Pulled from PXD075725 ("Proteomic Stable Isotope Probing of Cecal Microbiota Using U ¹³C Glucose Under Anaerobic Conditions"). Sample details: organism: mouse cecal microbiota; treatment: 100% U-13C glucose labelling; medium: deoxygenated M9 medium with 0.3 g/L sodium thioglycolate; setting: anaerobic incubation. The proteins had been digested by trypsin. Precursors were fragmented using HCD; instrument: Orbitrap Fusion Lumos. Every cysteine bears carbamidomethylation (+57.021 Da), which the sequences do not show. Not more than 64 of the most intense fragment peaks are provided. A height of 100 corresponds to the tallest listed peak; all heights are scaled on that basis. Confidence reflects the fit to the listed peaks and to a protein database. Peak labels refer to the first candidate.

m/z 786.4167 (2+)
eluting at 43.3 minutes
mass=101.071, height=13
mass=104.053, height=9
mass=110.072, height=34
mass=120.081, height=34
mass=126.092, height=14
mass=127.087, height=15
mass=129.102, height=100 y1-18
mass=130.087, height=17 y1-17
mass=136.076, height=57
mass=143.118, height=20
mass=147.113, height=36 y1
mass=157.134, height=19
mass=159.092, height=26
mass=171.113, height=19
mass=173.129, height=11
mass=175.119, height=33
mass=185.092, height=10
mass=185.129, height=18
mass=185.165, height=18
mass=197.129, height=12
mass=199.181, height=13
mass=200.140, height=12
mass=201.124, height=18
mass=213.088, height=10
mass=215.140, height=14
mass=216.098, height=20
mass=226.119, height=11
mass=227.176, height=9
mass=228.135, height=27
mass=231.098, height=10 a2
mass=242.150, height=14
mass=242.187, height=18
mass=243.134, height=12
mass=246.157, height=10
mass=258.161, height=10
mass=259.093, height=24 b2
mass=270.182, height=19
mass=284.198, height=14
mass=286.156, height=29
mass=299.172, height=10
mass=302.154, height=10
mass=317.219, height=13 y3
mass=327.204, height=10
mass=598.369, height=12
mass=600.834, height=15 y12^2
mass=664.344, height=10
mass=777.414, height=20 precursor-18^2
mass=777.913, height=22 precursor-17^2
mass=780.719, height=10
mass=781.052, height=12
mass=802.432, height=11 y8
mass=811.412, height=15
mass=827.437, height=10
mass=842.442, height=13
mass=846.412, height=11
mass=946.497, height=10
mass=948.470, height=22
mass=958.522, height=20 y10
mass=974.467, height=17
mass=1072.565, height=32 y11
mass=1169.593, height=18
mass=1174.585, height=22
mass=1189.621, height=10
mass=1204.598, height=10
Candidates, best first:
#1 EELKNGVDALADAVK | 99%
Elemental formula: C67H114N18O25 | Monoisotopic mass: 1570.8203 Da | Mass error: -0.9 ppm | Cleavages seen: 7 of 14 | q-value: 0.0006 | Precursor neutral mass: 1570.819 Da | Order taken from the database: G6-V7, D8-D12, A13-V14